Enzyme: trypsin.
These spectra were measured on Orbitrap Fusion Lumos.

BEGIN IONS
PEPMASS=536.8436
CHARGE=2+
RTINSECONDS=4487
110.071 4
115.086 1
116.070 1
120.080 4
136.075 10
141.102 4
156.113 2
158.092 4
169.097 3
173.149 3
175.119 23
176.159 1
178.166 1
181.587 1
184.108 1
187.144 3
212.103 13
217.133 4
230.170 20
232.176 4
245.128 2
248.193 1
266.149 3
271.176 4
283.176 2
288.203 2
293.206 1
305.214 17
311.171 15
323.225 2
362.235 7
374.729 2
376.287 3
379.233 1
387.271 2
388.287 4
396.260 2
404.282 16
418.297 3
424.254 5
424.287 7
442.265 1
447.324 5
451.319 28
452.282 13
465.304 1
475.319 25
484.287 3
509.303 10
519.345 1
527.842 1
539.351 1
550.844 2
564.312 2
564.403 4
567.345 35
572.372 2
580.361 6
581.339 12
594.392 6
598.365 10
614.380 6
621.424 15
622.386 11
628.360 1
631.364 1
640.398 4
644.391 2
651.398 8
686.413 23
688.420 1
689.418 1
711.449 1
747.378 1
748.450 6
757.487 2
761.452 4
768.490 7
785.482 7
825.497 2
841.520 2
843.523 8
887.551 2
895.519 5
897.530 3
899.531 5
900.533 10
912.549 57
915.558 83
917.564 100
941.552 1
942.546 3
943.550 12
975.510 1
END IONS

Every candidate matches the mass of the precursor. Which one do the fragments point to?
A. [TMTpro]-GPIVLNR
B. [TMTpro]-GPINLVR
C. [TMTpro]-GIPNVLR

Answer: C

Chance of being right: 0.99
Peaks accounted for: 175.119 = y1, 288.203 = y2, 387.271 = y3, 598.365 = y5, 711.449 = y6, 362.235 = b1, 475.319 = b2, 572.372 = b3, 686.413 = b4, 785.482 = b5, 158.092 = y1-NH3, 271.176 = y2-NH3, 484.287 = y4-NH3, 581.339 = y5-NH3, 447.324 = a2, 757.487 = a5, 527.842 = parent-H2O 2+, 305.214 = intact tag